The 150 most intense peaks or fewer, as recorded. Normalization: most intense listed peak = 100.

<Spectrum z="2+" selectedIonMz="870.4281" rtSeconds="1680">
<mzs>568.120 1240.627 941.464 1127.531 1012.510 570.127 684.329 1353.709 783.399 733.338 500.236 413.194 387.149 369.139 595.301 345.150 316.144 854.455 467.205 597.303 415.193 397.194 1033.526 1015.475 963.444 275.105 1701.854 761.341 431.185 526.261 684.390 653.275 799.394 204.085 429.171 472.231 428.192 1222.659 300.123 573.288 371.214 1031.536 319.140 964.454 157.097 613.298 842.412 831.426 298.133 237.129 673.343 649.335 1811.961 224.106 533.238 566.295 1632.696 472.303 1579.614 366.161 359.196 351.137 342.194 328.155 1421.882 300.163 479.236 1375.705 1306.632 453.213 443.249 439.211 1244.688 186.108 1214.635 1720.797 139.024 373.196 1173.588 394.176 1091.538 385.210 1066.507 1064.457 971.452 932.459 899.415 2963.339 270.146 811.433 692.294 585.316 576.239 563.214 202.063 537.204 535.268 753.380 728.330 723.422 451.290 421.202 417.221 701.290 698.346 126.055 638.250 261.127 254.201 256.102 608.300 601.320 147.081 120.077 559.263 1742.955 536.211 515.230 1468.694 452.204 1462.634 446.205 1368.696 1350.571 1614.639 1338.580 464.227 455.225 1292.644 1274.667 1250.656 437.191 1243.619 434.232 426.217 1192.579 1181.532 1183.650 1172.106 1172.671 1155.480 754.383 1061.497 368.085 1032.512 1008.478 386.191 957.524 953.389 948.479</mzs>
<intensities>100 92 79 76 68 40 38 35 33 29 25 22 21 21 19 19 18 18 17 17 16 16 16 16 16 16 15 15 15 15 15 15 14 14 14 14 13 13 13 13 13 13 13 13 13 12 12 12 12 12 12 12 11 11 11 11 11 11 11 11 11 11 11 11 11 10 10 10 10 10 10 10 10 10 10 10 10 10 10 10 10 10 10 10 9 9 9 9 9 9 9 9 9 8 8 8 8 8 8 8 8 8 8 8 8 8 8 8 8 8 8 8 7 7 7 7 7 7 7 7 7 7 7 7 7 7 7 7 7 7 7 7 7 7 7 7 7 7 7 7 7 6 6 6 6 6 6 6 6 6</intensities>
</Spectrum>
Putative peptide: SPSDLLDASAVSATSRY (0.99)
Mods: none
Calculated monoisotopic mass: 1738.8374 Da
Precursor error: +2.5 ppm
Cleavages seen: 9 of 16
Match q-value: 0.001
Protein: Syntaxin-10 (STX10, O60499)
Location: 132-148
Taxon: Homo sapiens
Precursor neutral mass: 1738.842 Da
Stretches of unproven order: S1-D4, S9-A10, T14-Y17
Peak identities: 1240.627: y12, 941.464: y9, 1127.531: y11, 1012.510: y10, 684.329: y6, 1353.709: y13, 783.399: y7, 500.236: b5, 387.149: b4, 369.139: b4-18, 595.301: b6-18, 597.303: y5, 526.261: y4, 799.394: b8, 157.097: a2

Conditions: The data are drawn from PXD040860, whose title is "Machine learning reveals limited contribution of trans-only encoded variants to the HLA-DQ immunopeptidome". Sample organism: Homo sapiens. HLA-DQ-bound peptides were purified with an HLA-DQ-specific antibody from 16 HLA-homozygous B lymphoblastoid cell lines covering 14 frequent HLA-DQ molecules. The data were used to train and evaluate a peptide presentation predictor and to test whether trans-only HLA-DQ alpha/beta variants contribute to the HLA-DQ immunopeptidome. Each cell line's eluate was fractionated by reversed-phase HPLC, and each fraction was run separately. Recorded for this sample: run type: fraction series; strain: IHW09043; material: HLA-homozygous B lymphoblastoid cells; medium: RPMI with 15% fetal bovine serum and sodium pyruvate; extract: HLA-DQ-bound peptides (SPVL3 antibody affinity eluate); fraction: RP-HPLC fraction 21. The samples were not digested with a protease. Tandem mass spectra were obtained on TripleTOF 5600.